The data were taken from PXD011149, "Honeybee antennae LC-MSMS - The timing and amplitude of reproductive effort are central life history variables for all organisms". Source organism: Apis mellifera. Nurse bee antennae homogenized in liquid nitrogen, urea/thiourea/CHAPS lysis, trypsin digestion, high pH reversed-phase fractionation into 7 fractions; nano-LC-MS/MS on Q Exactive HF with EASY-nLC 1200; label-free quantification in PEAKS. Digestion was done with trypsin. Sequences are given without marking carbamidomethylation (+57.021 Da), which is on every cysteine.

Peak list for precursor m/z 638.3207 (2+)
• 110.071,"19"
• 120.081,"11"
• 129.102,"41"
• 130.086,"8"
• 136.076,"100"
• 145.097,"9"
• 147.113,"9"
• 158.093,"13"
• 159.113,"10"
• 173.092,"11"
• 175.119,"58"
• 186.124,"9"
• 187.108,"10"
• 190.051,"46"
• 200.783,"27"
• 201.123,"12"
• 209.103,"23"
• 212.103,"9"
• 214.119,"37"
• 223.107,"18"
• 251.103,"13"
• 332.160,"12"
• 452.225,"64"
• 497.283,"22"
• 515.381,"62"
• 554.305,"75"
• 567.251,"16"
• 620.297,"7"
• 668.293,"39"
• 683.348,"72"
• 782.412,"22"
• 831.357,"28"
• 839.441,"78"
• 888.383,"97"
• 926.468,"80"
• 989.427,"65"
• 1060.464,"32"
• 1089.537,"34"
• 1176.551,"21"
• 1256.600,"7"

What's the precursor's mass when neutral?
1274.627 Da, which is the difference m/z − 1.00728 multiplied by 2.

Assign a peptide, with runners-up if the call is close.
{"VSYSGVEGPGPAR": 0.99}

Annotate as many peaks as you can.
immonium Y = 136.076, y1-NH3 = 158.093, a2 = 159.113, y1 = 175.119, b2 = 187.108, int. GPG = 212.103, int. SY-CO = 223.107, int. SY = 251.103, b3-H2O = 332.160, y5 = 497.283, y6 = 554.305, y7 = 683.348, y8 = 782.412, y9 = 839.441, y10 = 926.468, y11 = 1089.537
Another precursor seems to contribute: GGVATGYTDYNR (2+, m/z 637.29): b3 = 214.119, y3 = 452.225, y4 = 567.251, y7 = 888.383, y8 = 989.427, y9 = 1060.464